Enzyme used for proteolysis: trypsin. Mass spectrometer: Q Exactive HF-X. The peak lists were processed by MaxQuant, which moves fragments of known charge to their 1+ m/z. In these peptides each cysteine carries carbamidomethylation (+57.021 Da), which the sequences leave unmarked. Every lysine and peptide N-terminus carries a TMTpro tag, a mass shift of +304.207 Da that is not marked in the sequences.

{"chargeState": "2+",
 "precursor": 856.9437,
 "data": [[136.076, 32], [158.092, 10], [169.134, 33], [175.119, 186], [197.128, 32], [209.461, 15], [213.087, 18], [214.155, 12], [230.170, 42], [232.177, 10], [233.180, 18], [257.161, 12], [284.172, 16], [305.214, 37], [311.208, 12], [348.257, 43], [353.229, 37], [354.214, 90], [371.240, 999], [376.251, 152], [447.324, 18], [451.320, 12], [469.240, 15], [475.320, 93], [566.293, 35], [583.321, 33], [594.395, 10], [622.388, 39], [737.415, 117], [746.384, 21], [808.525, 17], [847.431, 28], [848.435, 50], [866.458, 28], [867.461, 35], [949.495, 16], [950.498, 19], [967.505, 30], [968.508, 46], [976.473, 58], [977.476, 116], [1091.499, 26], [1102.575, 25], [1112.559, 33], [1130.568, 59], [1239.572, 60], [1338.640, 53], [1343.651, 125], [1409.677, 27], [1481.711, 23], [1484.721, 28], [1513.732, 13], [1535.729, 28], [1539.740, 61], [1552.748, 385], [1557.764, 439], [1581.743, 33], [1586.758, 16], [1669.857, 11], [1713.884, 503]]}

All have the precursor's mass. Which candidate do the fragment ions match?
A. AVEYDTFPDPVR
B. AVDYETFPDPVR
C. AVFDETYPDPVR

Result: C, AVFDETYPDPVR.

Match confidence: near certain
Ions assigned: y1 at 175.119 | y3 at 371.240 | y5 at 583.321 | y6 at 746.384 | y7 at 847.431 | y8 at 976.473 | y9 at 1091.499 | b1 at 376.251 | b2 at 475.320 | b3 at 622.388 | b4 at 737.415 | b5 at 866.458 | b6 at 967.505 | b7 at 1130.568 | y1-NH3 at 158.092 | y2-NH3 at 257.161 | y3-H2O at 353.229 | y3-NH3 at 354.214 | y4-NH3 at 469.240 | y5-NH3 at 566.293 | b6-H2O at 949.495 | b7-H2O at 1112.559 | a1 at 348.257 | a2 at 447.324 | a3 at 594.395 | a7 at 1102.575 | parent-NH3++ at 848.435 | PV-CO internal at 169.134 | PV internal at 197.128 | PD internal at 213.087 | Imm-Y at 136.076 | cleaved tag at 305.214 | b6-H2O isotope at 950.498